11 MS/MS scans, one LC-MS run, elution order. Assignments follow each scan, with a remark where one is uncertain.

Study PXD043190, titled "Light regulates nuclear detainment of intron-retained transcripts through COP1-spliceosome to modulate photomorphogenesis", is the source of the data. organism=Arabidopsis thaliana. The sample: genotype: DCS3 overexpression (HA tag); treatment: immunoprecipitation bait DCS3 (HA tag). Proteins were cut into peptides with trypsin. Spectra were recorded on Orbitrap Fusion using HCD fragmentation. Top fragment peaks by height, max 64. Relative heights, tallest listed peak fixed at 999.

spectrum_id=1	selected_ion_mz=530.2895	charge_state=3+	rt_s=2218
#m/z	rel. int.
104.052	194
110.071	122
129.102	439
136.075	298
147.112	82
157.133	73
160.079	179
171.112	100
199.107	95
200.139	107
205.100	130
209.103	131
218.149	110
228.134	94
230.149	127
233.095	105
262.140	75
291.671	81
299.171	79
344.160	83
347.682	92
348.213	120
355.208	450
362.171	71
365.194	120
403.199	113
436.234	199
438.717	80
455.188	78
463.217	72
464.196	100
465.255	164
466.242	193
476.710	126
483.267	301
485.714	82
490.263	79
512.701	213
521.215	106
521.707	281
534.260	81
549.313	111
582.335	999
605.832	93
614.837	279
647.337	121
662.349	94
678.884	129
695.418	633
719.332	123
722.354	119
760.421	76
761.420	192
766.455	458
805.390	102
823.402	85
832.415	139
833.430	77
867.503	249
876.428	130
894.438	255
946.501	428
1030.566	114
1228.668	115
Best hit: MTKPTYTAIVQHAK (firm)
Modified residues: none | Formula: C71H117N19O20S | Monoisotopic mass: 1587.8443 Da | Matched intensity: 73% | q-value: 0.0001 | Neutral mass: 1587.847 Da | Peptide ends: one end was not made by the enzyme | Order taken from the database: M1-T2, P4-T5
Fragment assignments: y1 = 147.112; y2 = 218.149; y3 = 355.208; y4 = 483.267; y5 = 582.335; y5++ = 291.671; y6 = 695.418; y6++ = 348.213; y7 = 766.455; y8 = 867.503; y9 = 1030.566; y11 = 1228.668; y11++ = 614.837; y12++ = 678.884; b2 = 233.095; b6 = 722.354; b7 = 823.402; b8 = 894.438; y1-H2O = 129.102; y2-H2O = 200.139; y4-H2O = 465.255; y4-NH3 = 466.242; y11-H2O++ = 605.832; b3-NH3 = 344.160; b7-H2O = 805.390; b7-H2O++ = 403.199; b8-H2O = 876.428; b8-H2O++ = 438.717; a2 = 205.100; internal PT-CO = 171.112; internal PT = 199.107; internal HA = 209.103; internal VQ = 228.134; internal TK = 230.149; internal PTY = 362.171; internal VQH = 365.194; internal PTYT = 463.217; internal KPTY = 490.263; internal PTYTAI = 647.337; Imm-M = 104.052; Imm-H = 110.071; Imm-Y = 136.075

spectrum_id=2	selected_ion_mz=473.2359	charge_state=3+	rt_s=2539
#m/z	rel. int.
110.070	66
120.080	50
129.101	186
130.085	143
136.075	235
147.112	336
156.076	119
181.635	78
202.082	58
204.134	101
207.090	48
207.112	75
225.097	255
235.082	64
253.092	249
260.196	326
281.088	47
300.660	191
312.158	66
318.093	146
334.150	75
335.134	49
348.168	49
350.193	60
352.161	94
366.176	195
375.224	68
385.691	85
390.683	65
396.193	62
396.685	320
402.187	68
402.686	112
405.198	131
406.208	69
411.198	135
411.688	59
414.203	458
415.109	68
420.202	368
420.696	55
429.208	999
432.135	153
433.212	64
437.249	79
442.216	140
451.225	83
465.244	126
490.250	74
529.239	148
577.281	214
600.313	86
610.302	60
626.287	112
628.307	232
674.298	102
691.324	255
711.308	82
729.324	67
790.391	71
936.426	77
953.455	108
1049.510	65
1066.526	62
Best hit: VN[Deamidated]HIYVNSDDIK (good)
Modified residues: deamidation on N2 | Formula: C62H96N16O22 | Monoisotopic mass: 1416.6885 Da | Matched intensity: 42% | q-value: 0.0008 | Neutral mass: 1416.686 Da | Order taken from the database: V1-H3
Fragment assignments: y1 = 147.112; y2 = 260.196; y3 = 375.224; y4 = 490.250; y5 = 577.281; y6 = 691.324; y7 = 790.391; y8 = 953.455; b3 = 352.161; b4 = 465.244; b5 = 628.307; y1-H2O = 129.101; y1-NH3 = 130.085; y6-NH3 = 674.298; y8-NH3 = 936.426; y9-NH3 = 1049.510; b3-H2O = 334.150; b3-NH3 = 335.134; b5-H2O = 610.302; a4 = 437.249; a5 = 600.313; internal SDD = 318.093; internal N[Deamidated]HI = 366.176; internal NSDD = 432.135; internal N[Deamidated]HIY = 529.239; Imm-H = 110.070; Imm-Y = 136.075

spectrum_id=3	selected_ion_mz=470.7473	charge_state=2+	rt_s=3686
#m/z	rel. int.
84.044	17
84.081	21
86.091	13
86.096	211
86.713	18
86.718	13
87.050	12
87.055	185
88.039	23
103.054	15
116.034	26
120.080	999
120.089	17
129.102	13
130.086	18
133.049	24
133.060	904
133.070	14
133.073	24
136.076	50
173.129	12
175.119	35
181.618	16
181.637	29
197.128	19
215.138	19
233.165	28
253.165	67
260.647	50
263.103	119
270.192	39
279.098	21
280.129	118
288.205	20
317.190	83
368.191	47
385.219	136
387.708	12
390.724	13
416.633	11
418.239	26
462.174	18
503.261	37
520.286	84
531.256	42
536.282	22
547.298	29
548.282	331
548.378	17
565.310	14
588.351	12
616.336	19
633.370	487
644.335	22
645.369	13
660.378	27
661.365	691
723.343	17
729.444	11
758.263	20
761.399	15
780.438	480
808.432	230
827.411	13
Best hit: IRDYLFN (firm)
Modified residues: none | Formula: C44H65N11O12 | Monoisotopic mass: 939.4814 Da | Matched intensity: 86% | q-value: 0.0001 | Neutral mass: 939.480 Da | Peptide ends: one end was not made by the enzyme | Order taken from the database: none
Fragment assignments: y1 = 133.060; y2 = 280.129; y6 = 827.411; b2 = 270.192; b3 = 385.219; b4 = 548.282; b5 = 661.365; b6 = 808.432; y1-NH3 = 116.034; y2-NH3 = 263.103; b2-NH3 = 253.165; b3-NH3 = 368.191; b4-NH3 = 531.256; b5-NH3 = 644.335; a4 = 520.286; a5 = 633.370; a6 = 780.438; internal DY = 279.098; Imm-L/I = 86.096; Imm-N = 87.055; Imm-D = 88.039; Imm-F = 120.080; Imm-Y = 136.076

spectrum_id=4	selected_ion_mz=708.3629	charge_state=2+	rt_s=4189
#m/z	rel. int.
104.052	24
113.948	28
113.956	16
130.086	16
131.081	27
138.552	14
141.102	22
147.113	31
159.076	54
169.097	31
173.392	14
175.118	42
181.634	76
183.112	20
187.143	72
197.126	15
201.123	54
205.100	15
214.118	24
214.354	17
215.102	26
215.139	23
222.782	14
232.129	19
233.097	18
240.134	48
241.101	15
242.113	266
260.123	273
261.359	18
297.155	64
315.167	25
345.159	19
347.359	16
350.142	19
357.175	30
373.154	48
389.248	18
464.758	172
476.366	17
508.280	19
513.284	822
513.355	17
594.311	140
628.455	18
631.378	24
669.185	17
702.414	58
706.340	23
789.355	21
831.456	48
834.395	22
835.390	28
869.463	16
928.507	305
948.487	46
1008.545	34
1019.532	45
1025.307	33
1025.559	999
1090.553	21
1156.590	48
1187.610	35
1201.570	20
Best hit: SATMPPEALEITR (firm)
Modified residues: none | Formula: C60H102N16O21S | Monoisotopic mass: 1414.7126 Da | Matched intensity: 73% | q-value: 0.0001 | Neutral mass: 1414.711 Da | Peptide ends: one end was not made by the enzyme | Order taken from the database: S1-A2, L9-E10, I11-T12
Fragment assignments: y1 = 175.118; y3 = 389.248; y5 = 631.378; y6 = 702.414; y7 = 831.456; y8 = 928.507; y8++ = 464.758; y9 = 1025.559; y9++ = 513.284; y10 = 1156.590; b2 = 159.076; b3 = 260.123; b3-H2O = 242.113; b4-H2O = 373.154; a2 = 131.081; a3 = 232.129; internal IT-CO = 187.143; internal IT-H2O = 197.126; internal TM-CO = 205.100; internal IT = 215.139; internal TM = 233.097; Imm-M = 104.052

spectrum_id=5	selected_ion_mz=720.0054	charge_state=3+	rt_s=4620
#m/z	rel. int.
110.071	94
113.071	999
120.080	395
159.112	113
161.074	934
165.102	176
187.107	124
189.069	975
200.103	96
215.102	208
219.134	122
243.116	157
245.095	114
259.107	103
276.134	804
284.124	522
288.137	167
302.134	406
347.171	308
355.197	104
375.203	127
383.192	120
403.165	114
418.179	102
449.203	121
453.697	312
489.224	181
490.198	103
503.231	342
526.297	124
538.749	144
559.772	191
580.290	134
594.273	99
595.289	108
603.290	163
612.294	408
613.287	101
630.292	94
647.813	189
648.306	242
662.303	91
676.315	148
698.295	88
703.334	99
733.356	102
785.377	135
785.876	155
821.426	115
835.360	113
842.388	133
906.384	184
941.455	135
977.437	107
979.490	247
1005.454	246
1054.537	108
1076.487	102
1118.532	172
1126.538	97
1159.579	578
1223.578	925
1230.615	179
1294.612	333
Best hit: GMVDSVFQAPM[Oxidation]GTGTHHAVLS (firm)
Modified residues: oxidation on M11 | Formula: C92H144N26O30S2 | Monoisotopic mass: 2156.9983 Da | Matched intensity: 54% | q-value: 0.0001 | Neutral mass: 2156.994 Da | Peptide ends: one end was not made by the enzyme | Order taken from the database: G1-M2, F7-Q8, G12-T13, G14-H16, H17-V19, L20-S21
Fragment assignments: y2 = 219.134; y5 = 526.297; y8 = 821.426; y10 = 979.490; y11 = 1126.538; y12 = 1223.578; y12++ = 612.294; y13 = 1294.612; y13++ = 647.813; y15++ = 785.377; b2 = 189.069; b3 = 288.137; b4 = 403.165; b5 = 490.198; y12-CH4SO = 1159.579; y12-H2O++ = 603.290; y13-CH4SO = 1230.615; y14-NH3++ = 703.334; a2 = 161.074; internal VDS-H2O = 284.124; internal VDS = 302.134; internal FQA = 347.171; internal VFQ = 375.203; internal DSVF = 449.203; Imm-H = 110.071; Imm-F = 120.080; y15++ isotope = 785.876

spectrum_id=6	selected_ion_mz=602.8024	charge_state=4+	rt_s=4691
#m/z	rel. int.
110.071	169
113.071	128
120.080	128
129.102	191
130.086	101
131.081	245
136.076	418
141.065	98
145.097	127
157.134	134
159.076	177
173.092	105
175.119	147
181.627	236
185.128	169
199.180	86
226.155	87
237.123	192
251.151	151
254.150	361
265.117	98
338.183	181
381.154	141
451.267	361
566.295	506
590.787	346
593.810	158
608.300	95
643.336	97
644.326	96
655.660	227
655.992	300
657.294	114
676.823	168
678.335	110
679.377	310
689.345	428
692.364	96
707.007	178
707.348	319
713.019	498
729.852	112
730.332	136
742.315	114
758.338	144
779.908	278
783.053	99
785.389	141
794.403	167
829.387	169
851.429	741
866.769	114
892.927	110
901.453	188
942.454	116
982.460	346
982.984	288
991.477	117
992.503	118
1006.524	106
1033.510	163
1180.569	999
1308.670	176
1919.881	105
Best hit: GTIATYNEHLKPTMGDIDLYR (firm)
Modified residues: none | Formula: C106H166N28O34S | Monoisotopic mass: 2407.1842 Da | Matched intensity: 71% | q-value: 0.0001 | Neutral mass: 2407.180 Da | Peptide ends: one end was not made by the enzyme | Order taken from the database: G1-T2, N7-E8, H9-L10, P12-T13
Fragment assignments: y1 = 175.119; y2 = 338.183; y3 = 451.267; y4 = 566.295; y5 = 679.377; y6 = 794.403; y7 = 851.429; y8 = 982.460; y10 = 1180.569; y10++ = 590.787; y11 = 1308.670; y13++ = 779.908; y15++ = 901.453; y16++ = 982.984; y16+++ = 655.660; y17++ = 1033.510; y17+++ = 689.345; y18+++ = 713.019; b2 = 159.076; y15-NH3++ = 892.927; b2-H2O = 141.065; b3-H2O = 254.150; a2 = 131.081; internal AT-CO = 145.097; internal IA-CO = 157.134; internal AT = 173.092; internal IA = 185.128; internal KP = 226.155; internal TY-CO = 237.123; internal HL = 251.151; internal TY = 265.117; internal NEH = 381.154; Imm-H = 110.071; Imm-Y = 136.076; y16+++ isotope = 655.992

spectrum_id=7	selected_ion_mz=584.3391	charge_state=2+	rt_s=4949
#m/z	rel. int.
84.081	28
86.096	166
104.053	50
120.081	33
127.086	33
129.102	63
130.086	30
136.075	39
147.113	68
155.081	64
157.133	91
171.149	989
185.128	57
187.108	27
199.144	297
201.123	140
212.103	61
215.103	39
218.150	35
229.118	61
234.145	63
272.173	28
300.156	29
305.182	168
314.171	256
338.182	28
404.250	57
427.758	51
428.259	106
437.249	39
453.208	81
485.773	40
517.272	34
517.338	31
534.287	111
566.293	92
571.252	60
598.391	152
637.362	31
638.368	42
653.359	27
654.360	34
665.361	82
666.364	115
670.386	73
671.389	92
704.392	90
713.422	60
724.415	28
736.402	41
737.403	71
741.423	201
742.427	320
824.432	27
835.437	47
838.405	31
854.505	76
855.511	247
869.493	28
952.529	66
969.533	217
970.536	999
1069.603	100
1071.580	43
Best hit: VVDLAH[Oxidation]LVASK (good)
Modified residues: oxidation on H6 | Formula: C52H90N14O16 | Monoisotopic mass: 1166.6659 Da | Matched intensity: 43% | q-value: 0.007 | Neutral mass: 1166.664 Da | Order taken from the database: none
Fragment assignments: y1 = 147.113; y2 = 234.145; y3 = 305.182; y4 = 404.250; y5 = 517.338; y6 = 670.386; y7 = 741.423; y8 = 854.505; y8++ = 427.758; y9 = 969.533; b2 = 199.144; b3 = 314.171; y1-H2O = 129.102; y1-NH3 = 130.086; y6-NH3 = 653.359; a2 = 171.149; internal DLA = 300.156; internal LAH[Oxidation] = 338.182; internal AH[Oxidation]LV = 437.249; internal DLAH[Oxidation] = 453.208; Imm-K-NH3 = 84.081; Imm-L/I = 86.096

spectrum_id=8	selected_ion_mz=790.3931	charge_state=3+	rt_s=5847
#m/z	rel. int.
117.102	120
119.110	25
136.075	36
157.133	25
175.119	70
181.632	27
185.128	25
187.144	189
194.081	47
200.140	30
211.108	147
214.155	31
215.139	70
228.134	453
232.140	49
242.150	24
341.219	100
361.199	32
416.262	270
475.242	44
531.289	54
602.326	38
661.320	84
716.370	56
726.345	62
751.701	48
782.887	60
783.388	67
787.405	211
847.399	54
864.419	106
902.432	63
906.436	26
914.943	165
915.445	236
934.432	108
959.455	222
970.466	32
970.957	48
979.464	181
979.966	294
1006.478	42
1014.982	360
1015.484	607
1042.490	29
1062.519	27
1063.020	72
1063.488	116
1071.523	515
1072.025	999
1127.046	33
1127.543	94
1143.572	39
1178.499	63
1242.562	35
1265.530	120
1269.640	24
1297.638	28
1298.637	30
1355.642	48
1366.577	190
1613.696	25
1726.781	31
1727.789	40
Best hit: no reliable match
Neutral mass: 2368.157 Da

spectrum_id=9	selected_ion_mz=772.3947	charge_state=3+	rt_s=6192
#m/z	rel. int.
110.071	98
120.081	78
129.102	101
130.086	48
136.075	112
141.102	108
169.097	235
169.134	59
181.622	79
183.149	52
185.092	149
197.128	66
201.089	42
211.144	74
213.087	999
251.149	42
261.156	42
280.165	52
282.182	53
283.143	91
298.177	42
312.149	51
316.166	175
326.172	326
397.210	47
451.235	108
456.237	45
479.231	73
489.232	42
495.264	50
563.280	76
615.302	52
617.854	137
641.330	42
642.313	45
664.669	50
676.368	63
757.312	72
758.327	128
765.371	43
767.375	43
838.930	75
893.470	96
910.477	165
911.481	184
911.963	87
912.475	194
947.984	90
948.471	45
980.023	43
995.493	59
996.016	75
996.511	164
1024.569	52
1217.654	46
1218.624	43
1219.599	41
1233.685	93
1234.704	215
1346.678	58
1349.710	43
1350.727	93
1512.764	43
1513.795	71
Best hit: PDLPAFYYDPLIHPISNTNK (good)
Modified residues: none | Formula: C109H159N25O31 | Monoisotopic mass: 2314.1634 Da | Matched intensity: 55% | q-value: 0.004 | Neutral mass: 2314.162 Da | Peptide ends: one end was not made by the enzyme | Order taken from the database: P1-D2, P4-F6, Y7-D9, P10-I12, H13-P14, S16-T18, N19-K20
Fragment assignments: y2 = 261.156; y5 = 563.280; y6 = 676.368; y8 = 910.477; y11 = 1233.685; b2 = 213.087; b3 = 326.172; b6 = 641.330; y1-H2O = 129.102; y1-NH3 = 130.086; a2 = 185.092; a3 = 298.177; internal PA-CO = 141.102; internal PA = 169.097; internal LP-CO = 183.149; internal LP = 211.144; internal IH = 251.149; internal LPA = 282.182; internal PAF = 316.166; internal DLPA = 397.210; internal PAFY = 479.231; internal YDPL = 489.232; Imm-H = 110.071; Imm-F = 120.081; Imm-Y = 136.075; y8 isotope = 911.481

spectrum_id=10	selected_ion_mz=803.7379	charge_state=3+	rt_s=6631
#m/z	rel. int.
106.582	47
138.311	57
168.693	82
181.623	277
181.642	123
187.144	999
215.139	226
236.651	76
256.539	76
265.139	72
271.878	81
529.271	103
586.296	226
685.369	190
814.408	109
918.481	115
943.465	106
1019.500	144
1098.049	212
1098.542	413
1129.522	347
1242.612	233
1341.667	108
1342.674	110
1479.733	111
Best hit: TLGTSN[Deamidated]GSLVHVIWEEVGPDAAR (good)
Modified residues: deamidation on N6 | Formula: C105H165N29O36 | Monoisotopic mass: 2408.1972 Da | Matched intensity: 74% | Neutral mass: 2408.192 Da | Order taken from the database: T1-L2, G3-H11, P19-R23
Fragment assignments: y5 = 529.271; y5++ = 265.139; y6 = 586.296; y7 = 685.369; y8 = 814.408; y9 = 943.465; y10 = 1129.522; y11 = 1242.612; y12 = 1341.667; y21++ = 1098.049; b2 = 215.139; a2 = 187.144; y21++ isotope = 1098.542; y12 isotope = 1342.674

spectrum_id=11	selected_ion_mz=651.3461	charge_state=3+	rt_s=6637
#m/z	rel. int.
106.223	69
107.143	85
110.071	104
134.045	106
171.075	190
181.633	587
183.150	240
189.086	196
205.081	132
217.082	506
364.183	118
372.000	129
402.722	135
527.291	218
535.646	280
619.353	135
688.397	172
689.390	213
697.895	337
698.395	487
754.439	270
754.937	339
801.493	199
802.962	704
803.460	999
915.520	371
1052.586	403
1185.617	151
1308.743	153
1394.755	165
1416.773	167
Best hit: TDMPLGTAIHNIEITLGR (good)
Modified residues: none | Formula: C84H142N24O27S | Monoisotopic mass: 1951.0197 Da | Matched intensity: 69% | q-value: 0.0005 | Source protein: Large ribosomal subunit protein uL2cz/uL2cy (rpl2-A, P56791) | Neutral mass: 1951.016 Da | Peptide ends: one end was not made by the enzyme | Order taken from the database: T1-D2, G6-I9, E13-R18
Fragment assignments: y6 = 688.397; y7 = 801.493; y8 = 915.520; y9 = 1052.586; y13 = 1394.755; y13++ = 697.895; y14++ = 754.439; y15++ = 802.962; y15+++ = 535.646; b2 = 217.082; y13-NH3++ = 689.390; a2 = 189.086; Imm-H = 110.071; y13++ isotope = 698.395; y14++ isotope = 754.937; y15++ isotope = 803.460